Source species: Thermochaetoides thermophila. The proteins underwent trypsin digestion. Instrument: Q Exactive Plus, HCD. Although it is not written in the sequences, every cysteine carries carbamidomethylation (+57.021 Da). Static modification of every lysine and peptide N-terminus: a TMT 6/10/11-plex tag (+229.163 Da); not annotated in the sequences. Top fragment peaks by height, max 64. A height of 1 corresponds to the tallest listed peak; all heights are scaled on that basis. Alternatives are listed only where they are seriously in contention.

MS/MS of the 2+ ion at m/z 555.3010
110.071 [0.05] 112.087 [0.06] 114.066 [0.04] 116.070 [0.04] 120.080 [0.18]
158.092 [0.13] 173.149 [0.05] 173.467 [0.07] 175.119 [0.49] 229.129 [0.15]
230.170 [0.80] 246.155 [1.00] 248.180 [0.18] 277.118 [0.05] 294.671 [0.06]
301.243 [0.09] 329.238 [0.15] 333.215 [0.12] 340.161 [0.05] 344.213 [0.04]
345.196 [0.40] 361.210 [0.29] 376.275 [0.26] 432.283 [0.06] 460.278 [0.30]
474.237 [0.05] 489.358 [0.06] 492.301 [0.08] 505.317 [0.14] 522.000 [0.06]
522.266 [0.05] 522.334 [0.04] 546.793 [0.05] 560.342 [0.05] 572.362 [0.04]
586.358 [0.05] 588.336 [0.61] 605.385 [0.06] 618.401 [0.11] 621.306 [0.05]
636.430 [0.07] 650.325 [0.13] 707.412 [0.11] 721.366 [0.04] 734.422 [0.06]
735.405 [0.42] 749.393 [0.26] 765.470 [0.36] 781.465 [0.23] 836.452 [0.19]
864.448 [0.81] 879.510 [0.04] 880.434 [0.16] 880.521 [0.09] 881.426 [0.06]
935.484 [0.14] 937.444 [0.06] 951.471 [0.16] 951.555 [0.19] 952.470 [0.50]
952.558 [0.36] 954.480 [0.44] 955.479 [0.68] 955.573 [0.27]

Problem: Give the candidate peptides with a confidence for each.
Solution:
1. MVQFEAR 99%

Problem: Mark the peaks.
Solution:
246.16	y(2)
864.45	b(5)
230.17	tag ion
588.34	b(3)
175.12	y(1)
735.41	b(4)
460.28	b(2)
361.21	b(1)
749.39	y(6)
836.45	a(5)
120.08	immonium F
229.13	y(2)-NH3
935.48	b(6)
158.09	y(1)-NH3
650.33	y(5)
333.22	a(1)
707.41	a(4)
432.28	a(2)
112.09	immonium R-NH3
522.27	y(4)
546.79	prec-NH3²⁺
277.12	FE internal
560.34	a(3)

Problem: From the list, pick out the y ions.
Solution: y1, y2, y4, y5 and y6.